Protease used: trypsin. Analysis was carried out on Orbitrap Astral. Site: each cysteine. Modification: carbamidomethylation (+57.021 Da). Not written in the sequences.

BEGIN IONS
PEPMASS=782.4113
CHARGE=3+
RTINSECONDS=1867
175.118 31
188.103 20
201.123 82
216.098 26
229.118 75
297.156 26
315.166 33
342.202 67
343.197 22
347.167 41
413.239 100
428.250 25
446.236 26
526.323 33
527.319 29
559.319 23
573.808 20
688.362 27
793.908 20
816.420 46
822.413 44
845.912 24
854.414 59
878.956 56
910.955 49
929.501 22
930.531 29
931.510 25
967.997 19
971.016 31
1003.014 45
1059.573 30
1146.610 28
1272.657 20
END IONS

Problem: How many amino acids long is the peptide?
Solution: Number of residues: 22.

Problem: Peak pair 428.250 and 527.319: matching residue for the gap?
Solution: The gap equals 99.069 and corresponds to valine (V), which has a residue mass of 99.068.

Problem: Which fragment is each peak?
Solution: 175.118: y1 +R, 347.167: y3 +GD, 446.236: y4 +V, 559.319: y5 +L, 688.362: y6 +E, 816.420: y7 +Q, 929.501: y8 +I, 1272.657: y12, 793.908: y15++ +SNL, 216.098: b2 +NT, 315.166: b3 +V, 428.250: b4 +I, 527.319: b5 +V, 297.156: b3-H2O, 188.103: a2, 342.202: internal-ELV

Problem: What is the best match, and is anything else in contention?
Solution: NTVIVMTSNLGSAQIQELVGDR (99%)

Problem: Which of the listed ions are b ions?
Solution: b2, b3, b4 and b5.

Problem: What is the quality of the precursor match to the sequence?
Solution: The theoretical m/z is 782.4092, which gives an error of +2.7 ppm.